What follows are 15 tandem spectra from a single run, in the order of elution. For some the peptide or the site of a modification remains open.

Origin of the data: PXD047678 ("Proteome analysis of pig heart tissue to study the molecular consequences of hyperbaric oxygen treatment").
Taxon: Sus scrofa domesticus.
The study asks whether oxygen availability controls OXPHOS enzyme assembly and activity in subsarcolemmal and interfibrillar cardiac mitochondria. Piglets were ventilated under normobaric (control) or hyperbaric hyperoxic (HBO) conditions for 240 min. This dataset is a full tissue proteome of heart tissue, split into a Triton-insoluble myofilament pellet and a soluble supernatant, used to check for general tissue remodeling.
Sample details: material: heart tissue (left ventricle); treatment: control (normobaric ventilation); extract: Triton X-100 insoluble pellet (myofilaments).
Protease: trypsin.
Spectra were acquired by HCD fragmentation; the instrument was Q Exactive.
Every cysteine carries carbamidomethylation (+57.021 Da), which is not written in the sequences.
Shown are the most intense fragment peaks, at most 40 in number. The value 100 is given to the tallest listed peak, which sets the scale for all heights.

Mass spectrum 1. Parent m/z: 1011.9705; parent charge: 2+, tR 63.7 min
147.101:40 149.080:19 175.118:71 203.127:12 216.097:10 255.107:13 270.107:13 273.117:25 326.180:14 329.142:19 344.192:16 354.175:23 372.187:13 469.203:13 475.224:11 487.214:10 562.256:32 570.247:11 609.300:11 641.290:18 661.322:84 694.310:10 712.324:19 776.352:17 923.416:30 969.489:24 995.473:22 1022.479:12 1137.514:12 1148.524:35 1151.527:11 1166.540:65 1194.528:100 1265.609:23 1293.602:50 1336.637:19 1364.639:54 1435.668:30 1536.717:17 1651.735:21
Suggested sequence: GTGGVDTAAVGS[Formyl]VFDVSNADR (0.90)
Measured neutral mass: 2021.926 Da
Marked peaks:
| m/z | ion |
|---|---|
| 175.118 | y1 |
| 475.224 | y4 |
| 562.256 | y5 |
| 661.322 | y6 |
| 776.352 | y7 |
| 923.416 | y8 |
| 1022.479 | y9 |
| 1137.514 | y10 |
| 1194.528 | y11 |
| 1293.602 | y12 |
| 1364.639 | y13 |
| 1435.668 | y14 |
| 1536.717 | y15 |
| 1651.735 | y16 |
| 216.097 | b3 |
| 273.117 | b4 |
| 372.187 | b5 |
| 487.214 | b6 |
| 255.107 | b4-H2O |
| 354.175 | b5-H2O |
| 469.203 | b6-H2O |
| 570.247 | b7-H2O |
| 641.290 | b8-H2O |
| 712.324 | b9-H2O |
| 344.192 | a5 |
| 329.142 | int GGVD |

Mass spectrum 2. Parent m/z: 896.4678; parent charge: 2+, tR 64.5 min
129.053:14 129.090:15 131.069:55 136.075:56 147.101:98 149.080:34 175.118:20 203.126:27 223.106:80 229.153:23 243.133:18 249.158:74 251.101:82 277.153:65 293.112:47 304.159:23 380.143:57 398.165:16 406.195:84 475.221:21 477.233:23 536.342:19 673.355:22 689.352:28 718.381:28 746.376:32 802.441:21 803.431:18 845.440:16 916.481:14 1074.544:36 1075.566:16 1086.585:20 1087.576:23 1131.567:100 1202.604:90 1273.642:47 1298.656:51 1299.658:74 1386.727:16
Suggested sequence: unidentified
Measured neutral mass: 1790.921 Da

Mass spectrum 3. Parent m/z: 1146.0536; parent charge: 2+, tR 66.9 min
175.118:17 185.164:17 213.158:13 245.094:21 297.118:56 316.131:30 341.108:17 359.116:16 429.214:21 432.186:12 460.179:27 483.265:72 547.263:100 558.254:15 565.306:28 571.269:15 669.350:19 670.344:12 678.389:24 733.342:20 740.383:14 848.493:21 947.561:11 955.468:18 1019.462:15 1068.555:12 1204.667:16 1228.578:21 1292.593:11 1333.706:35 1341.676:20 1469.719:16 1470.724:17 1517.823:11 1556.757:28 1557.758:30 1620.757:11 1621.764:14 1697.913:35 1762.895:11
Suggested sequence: VLEGGDVSGALCLSQAWP[Oxidation]GMAR picked at isotope +1 (0.50); alternatively VLEGGDVSGALCLSQAWPGM[Oxidation]AR picked at isotope +1 (0.40)
The site of the modification is ambiguous.
Measured neutral mass: 2290.093 Da (M+1 peak)
Marked peaks under the best match:
| m/z | ion |
|---|---|
| 175.118 | y1 |
| 547.263 | y5 |
| 733.342 | y6 |
| 1019.462 | y9 |
| 1292.593 | y11 |
| 1620.757 | y15 |
| 213.158 | b2 |
| 571.269 | b6 |
| 670.344 | b7 |
| 1557.758 | b16 |
| 185.164 | a2 |
| 359.116 | int EGGD |
| 1621.764 | y15 13C |

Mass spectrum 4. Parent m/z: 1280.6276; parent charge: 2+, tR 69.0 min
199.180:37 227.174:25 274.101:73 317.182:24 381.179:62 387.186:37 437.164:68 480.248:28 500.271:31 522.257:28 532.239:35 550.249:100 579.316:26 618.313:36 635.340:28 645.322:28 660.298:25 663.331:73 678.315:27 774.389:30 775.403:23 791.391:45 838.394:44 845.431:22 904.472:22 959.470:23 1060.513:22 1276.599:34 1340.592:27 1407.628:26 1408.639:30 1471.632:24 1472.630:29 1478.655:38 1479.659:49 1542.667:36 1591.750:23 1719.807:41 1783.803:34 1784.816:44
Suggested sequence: LISGEYIGALAMSETNAGSDVVSM[Oxidation]K picked at isotope +1 (0.99)
Measured neutral mass: 2559.241 Da (M+1 peak)
Marked peaks:
| m/z | ion |
|---|---|
| 381.179 | y3 |
| 480.248 | y4 |
| 579.316 | y5 |
| 838.394 | y8 |
| 1340.592 | y13 |
| 1471.632 | y14 |
| 1542.667 | y15 |
| 1783.803 | y18 |
| 227.174 | b2 |
| 500.271 | b5 |
| 663.331 | b6 |
| 904.472 | b9 |
| 317.182 | y3-CH4SO |
| 845.431 | y9-CH4SO |
| 959.470 | y10-CH4SO |
| 1276.599 | y13-CH4SO |
| 1407.628 | y14-CH4SO |
| 1591.750 | y16-CH4SO |
| 1719.807 | y18-CH4SO |
| 645.322 | b6-H2O |
| 199.180 | a2 |
| 635.340 | a6 |
| 274.101 | int SGE |
| 387.186 | int ISGE |
| 437.164 | int SGEY |
| 1408.639 | y14-CH4SO 13C |
| 1472.630 | y14 13C |
| 1784.816 | y18 13C |

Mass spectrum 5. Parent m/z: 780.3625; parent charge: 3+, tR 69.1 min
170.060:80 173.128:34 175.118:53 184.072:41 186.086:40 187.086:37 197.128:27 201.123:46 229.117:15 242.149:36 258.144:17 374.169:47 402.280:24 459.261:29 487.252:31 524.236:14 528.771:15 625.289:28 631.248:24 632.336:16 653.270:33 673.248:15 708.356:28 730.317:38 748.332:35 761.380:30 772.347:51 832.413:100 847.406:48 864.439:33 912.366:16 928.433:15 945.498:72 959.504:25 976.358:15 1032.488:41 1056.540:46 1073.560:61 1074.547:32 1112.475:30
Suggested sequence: QQHGNTVVGQITVDMM[Oxidation]YGGMR picked at isotope +1 (0.30); alternatively QQHGNTVVGQITVDM[Oxidation]MYGGMR picked at isotope +1 (0.25); alternatively other (0.45)
The site of the modification is ambiguous.
Measured neutral mass: 2338.066 Da (M+1 peak)
Marked peaks under the best match:
| m/z | ion |
|---|---|
| 175.118 | y1 |
| 976.358 | y8 |
| 864.439 | b8 |
| 632.336 | b12 2+ |
| 912.366 | y8-CH4SO |
| 748.332 | b7-NH3 |
| 847.406 | b8-NH3 |
| 1032.488 | b10-NH3 |

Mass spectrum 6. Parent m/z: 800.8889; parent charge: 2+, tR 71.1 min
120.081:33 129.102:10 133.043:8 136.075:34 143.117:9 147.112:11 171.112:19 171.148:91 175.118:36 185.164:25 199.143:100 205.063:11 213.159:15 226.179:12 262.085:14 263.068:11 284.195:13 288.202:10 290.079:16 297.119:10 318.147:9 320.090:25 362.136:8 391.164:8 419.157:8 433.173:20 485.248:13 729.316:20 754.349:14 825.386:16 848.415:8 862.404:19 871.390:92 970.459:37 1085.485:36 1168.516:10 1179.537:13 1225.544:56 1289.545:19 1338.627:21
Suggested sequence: VVIGM[Oxidation]DVAAS[Formyl]EFYR (0.90)
Measured neutral mass: 1599.763 Da
Marked peaks:
| m/z | ion |
|---|---|
| 175.118 | y1 |
| 485.248 | y3 |
| 729.316 | y5 |
| 871.390 | y7 |
| 970.459 | y8 |
| 1085.485 | y9 |
| 1289.545 | y11 |
| 199.143 | b2 |
| 1168.516 | y10-CH4SO |
| 1225.544 | y11-CH4SO |
| 1338.627 | y12-CH4SO |
| 171.148 | a2 |
| 143.117 | int IG-CO |
| 171.112 | int IG |
| 185.164 | int VI-CO |
| 205.063 | int GM[Oxidation] |
| 213.159 | int VI |
| 263.068 | int M[Oxidation]D |
| 318.147 | int IGM[Oxidation] |
| 320.090 | int GM[Oxidation]D |
| 362.136 | int M[Oxidation]DV |
| 419.157 | int GM[Oxidation]DV |
| 433.173 | int IGM[Oxidation]D |
| 120.081 | imm F |
| 136.075 | imm Y |

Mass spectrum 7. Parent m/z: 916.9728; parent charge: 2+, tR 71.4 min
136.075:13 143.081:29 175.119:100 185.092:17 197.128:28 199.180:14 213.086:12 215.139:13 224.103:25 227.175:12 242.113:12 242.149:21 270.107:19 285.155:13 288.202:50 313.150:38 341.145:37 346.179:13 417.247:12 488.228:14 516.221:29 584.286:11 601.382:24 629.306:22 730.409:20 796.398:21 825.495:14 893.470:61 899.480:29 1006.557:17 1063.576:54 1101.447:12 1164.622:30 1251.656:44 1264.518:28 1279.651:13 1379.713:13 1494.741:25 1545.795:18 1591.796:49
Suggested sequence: AAVPS[Formyl]GASTGIYEALELR (0.90)
Measured neutral mass: 1831.931 Da
Marked peaks:
| m/z | ion |
|---|---|
| 175.119 | y1 |
| 288.202 | y2 |
| 417.247 | y3 |
| 730.409 | y6 |
| 893.470 | y7 |
| 1006.557 | y8 |
| 1063.576 | y9 |
| 1164.622 | y10 |
| 1251.656 | y11 |
| 1379.713 | y13 |
| 1494.741 | y14 |
| 1591.796 | y15 |
| 796.398 | y15 2+ |
| 143.081 | b2 |
| 242.149 | b3 |
| 185.092 | int PS[Formyl]-CO |
| 197.128 | int VP |
| 213.086 | int PS[Formyl] |
| 270.107 | int PS[Formyl]G |
| 341.145 | int PS[Formyl]GA |
| 136.075 | imm Y |

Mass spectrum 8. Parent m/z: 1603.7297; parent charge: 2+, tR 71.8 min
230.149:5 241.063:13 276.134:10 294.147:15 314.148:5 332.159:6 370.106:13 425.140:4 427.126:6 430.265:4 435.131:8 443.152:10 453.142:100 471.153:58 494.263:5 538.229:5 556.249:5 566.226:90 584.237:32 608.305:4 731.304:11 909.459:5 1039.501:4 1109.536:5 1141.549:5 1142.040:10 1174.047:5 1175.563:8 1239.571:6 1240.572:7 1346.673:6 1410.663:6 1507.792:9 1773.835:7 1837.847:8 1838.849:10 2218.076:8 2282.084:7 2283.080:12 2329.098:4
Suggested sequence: CPETLFQ[Deamidated]PSFIGMESAGIHETTYNSIM[Oxidation]K picked at isotope +1 (0.30); alternatively CPETLFQPSFIGMESAGIHETTYNSIM[Oxidation]K picked at isotope +2 (0.25); alternatively other (0.45)
Deamidation and a 13C precursor both add about 1 Da.
Measured neutral mass: 3205.445 Da (M+1 peak)
Marked peaks under the best match:
| m/z | ion |
|---|---|
| 294.147 | y2 |
| 494.263 | y4 |
| 608.305 | y5 |
| 1239.571 | y10 |
| 230.149 | y2-CH4SO |
| 276.134 | y2-H2O |
| 430.265 | y4-CH4SO |
| 909.459 | y8-CH4SO |
| 1175.563 | y10-CH4SO |
| 1240.572 | y10 13C |

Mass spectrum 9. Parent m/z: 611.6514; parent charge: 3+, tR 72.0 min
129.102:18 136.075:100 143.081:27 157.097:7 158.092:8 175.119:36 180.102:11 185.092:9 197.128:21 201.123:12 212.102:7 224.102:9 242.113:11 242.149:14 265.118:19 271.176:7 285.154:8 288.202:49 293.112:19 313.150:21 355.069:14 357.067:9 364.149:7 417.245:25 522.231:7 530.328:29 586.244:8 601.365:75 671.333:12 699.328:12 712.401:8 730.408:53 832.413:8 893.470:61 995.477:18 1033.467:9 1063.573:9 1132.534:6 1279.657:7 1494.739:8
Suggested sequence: AAVPSGAS[Formyl]TGIYEALELR (0.50); alternatively AAVPSGAST[Formyl]GIYEALELR (0.25); alternatively AAVPS[Formyl]GASTGIYEALELR (0.15)
The site of the modification is ambiguous.
Measured neutral mass: 1831.932 Da
Marked peaks under the best match:
| m/z | ion |
|---|---|
| 175.119 | y1 |
| 288.202 | y2 |
| 417.245 | y3 |
| 530.328 | y4 |
| 601.365 | y5 |
| 730.408 | y6 |
| 893.470 | y7 |
| 1063.573 | y9 |
| 1279.657 | y11 |
| 1494.739 | y14 |
| 143.081 | b2 |
| 242.149 | b3 |
| 158.092 | y1-NH3 |
| 271.176 | y2-NH3 |
| 712.401 | y6-H2O |
| 157.097 | int PS-CO |
| 185.092 | int PS |
| 197.128 | int VP |
| 224.102 | int PSG-H2O |
| 242.113 | int PSG |
| 265.118 | int YE-CO |
| 293.112 | int YE |
| 313.150 | int PSGA |
| 364.149 | int YEA |
| 136.075 | imm Y |

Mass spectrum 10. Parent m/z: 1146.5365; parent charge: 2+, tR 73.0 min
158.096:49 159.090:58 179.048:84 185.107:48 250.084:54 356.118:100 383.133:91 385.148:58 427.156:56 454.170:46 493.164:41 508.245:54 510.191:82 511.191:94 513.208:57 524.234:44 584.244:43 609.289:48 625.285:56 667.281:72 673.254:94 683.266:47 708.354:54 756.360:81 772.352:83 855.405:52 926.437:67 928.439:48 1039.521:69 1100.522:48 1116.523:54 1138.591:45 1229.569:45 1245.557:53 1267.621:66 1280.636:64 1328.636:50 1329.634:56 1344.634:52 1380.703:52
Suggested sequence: FEALAAHDALVELSGAMNTTAC (0.90)
Measured neutral mass: 2291.058 Da
Marked peaks:
| m/z | ion |
|---|---|
| 179.048 | y1 |
| 250.084 | y2 |
| 855.405 | b8 |
| 926.437 | b9 |
| 1039.521 | b10 |
| 1138.591 | b11 |
| 1267.621 | b12 |
| 1380.703 | b13 |

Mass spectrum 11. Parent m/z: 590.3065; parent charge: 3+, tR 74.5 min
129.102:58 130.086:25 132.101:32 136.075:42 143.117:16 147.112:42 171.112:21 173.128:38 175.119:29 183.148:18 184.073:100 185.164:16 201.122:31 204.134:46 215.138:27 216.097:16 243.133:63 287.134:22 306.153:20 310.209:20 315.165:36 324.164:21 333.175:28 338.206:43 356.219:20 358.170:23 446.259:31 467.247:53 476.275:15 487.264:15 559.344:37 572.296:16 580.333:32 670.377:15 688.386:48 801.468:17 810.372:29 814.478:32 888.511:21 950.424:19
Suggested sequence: VSHVS[Formyl]TGGGASLELLEGK (0.55); alternatively VSHVST[Formyl]GGGASLELLEGK (0.30); alternatively other (0.15)
The site of the modification is ambiguous.
Measured neutral mass: 1767.898 Da
Marked peaks under the best match:
| m/z | ion |
|---|---|
| 147.112 | y1 |
| 204.134 | y2 |
| 333.175 | y3 |
| 446.259 | y4 |
| 559.344 | y5 |
| 688.386 | y6 |
| 801.468 | y7 |
| 324.164 | b3 |
| 810.372 | b9 |
| 129.102 | y1-H2O |
| 130.086 | y1-NH3 |
| 315.165 | y3-H2O |
| 670.377 | y6-H2O |
| 306.153 | b3-H2O |
| 950.424 | b11-H2O |
| 216.097 | int TGG |
| 338.206 | int LEL-H2O |
| 356.219 | int LEL |

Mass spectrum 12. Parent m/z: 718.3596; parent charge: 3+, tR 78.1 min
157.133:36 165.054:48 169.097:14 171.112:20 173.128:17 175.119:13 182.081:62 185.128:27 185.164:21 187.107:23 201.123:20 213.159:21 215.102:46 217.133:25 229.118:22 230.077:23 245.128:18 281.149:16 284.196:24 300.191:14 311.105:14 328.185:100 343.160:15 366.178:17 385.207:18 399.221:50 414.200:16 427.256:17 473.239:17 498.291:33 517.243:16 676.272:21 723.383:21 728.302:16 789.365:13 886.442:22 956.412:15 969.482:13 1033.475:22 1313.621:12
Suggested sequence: VDIVAINDPFIDLHYM[Oxidation]VY (0.98)
Measured neutral mass: 2152.057 Da
Marked peaks:
| m/z | ion |
|---|---|
| 182.081 | y1 |
| 281.149 | y2 |
| 728.302 | y5 |
| 956.412 | y7 |
| 1313.621 | y10 |
| 215.102 | b2 |
| 328.185 | b3 |
| 427.256 | b4 |
| 498.291 | b5 |
| 187.107 | a2 |
| 300.191 | a3 |
| 284.196 | int IVA |
| 343.160 | int IND |
| 366.178 | int DLH |
| 399.221 | int DIVA |
| 414.200 | int AIND |
| 473.239 | int DPFI |
| 723.383 | int PFIDLH |

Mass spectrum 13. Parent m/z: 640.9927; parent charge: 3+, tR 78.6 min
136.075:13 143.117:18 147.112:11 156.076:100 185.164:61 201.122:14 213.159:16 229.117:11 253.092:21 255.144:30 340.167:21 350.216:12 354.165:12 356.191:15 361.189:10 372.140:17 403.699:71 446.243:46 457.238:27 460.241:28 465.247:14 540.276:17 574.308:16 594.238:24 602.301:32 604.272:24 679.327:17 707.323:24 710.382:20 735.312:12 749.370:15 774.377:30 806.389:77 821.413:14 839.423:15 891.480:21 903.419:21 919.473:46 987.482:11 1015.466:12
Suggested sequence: VIHDHFGIVEGLM[Oxidation]TTVH (0.99)
Measured neutral mass: 1919.956 Da
Marked peaks:
| m/z | ion |
|---|---|
| 156.076 | y1 |
| 255.144 | y2 |
| 356.191 | y3 |
| 457.238 | y4 |
| 604.272 | y5 |
| 774.377 | y7 |
| 903.419 | y8 |
| 213.159 | b2 |
| 350.216 | b3 |
| 465.247 | b4 |
| 602.301 | b5 |
| 749.370 | b6 |
| 806.389 | b7 |
| 403.699 | b7 2+ |
| 919.473 | b8 |
| 460.241 | b8 2+ |
| 540.276 | y5-CH4SO |
| 710.382 | y7-CH4SO |
| 839.423 | y8-CH4SO |
| 185.164 | a2 |
| 574.308 | a5 |
| 891.480 | a8 |
| 201.122 | int TV |
| 229.117 | int VE |
| 253.092 | int HD |

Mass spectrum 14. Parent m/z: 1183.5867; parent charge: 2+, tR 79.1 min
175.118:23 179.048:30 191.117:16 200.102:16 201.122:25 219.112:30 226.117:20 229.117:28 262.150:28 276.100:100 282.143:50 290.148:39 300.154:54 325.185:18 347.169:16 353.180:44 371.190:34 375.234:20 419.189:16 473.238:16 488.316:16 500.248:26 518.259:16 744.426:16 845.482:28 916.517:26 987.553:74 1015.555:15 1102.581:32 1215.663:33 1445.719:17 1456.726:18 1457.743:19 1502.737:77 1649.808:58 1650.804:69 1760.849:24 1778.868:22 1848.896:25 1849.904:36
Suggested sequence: EVAAFAQFGS[Formyl]DLDAATQQLLSR (0.90)
Measured neutral mass: 2365.159 Da
Marked peaks:
| m/z | ion |
|---|---|
| 175.118 | y1 |
| 262.150 | y2 |
| 375.234 | y3 |
| 488.316 | y4 |
| 744.426 | y6 |
| 845.482 | y7 |
| 916.517 | y8 |
| 987.553 | y9 |
| 1102.581 | y10 |
| 1215.663 | y11 |
| 1445.719 | y13 |
| 1502.737 | y14 |
| 1649.808 | y15 |
| 1848.896 | y17 |
| 229.117 | b2 |
| 300.154 | b3 |
| 371.190 | b4 |
| 518.259 | b5 |
| 1760.849 | y16-NH3 |
| 282.143 | b3-H2O |
| 353.180 | b4-H2O |
| 500.248 | b5-H2O |
| 201.122 | a2 |
| 191.117 | int AF-CO |
| 200.102 | int AQ |
| 219.112 | int AF |
| 290.148 | int AAF |
| 347.169 | int FAQ |
| 1650.804 | y15 13C |
| 1849.904 | y17 13C |

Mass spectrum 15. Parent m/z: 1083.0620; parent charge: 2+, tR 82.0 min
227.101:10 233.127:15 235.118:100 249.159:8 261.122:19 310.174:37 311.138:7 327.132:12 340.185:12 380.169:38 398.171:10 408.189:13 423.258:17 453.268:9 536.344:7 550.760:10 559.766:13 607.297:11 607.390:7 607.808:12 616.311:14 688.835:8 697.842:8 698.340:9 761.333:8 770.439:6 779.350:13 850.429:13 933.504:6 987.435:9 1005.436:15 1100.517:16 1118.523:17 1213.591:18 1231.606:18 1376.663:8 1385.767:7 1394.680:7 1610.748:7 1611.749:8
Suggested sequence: HPYFYAPELLYYAIIYK picked at isotope +1 (0.99)
Measured neutral mass: 2164.109 Da (M+1 peak)
Marked peaks:
| m/z | ion |
|---|---|
| 310.174 | y2 |
| 423.258 | y3 |
| 536.344 | y4 |
| 607.390 | y5 |
| 770.439 | y6 |
| 933.504 | y7 |
| 1385.767 | y11 |
| 235.118 | b2 |
| 779.350 | b6 |
| 1005.436 | b8 |
| 1118.523 | b9 |
| 559.766 | b9 2+ |
| 1231.606 | b10 |
| 616.311 | b10 2+ |
| 1394.680 | b11 |
| 697.842 | b11 2+ |
| 380.169 | b3-H2O |
| 761.333 | b6-H2O |
| 987.435 | b8-H2O |
| 1100.517 | b9-H2O |
| 550.760 | b9-H2O 2+ |
| 1213.591 | b10-H2O |
| 607.297 | b10-H2O 2+ |
| 1376.663 | b11-H2O |
| 688.835 | b11-H2O 2+ |
| 1610.748 | b13-H2O |
| 227.101 | int PE |
| 233.127 | int PY-CO |
| 261.122 | int PY |
| 311.138 | int YF |
| 327.132 | int YY |
| 340.185 | int PEL |
| 398.171 | int YYA |
| 408.189 | int PYF |
| 453.268 | int PELL |
| 698.340 | b11 2+ 13C |
| 1611.749 | b13-H2O 13C |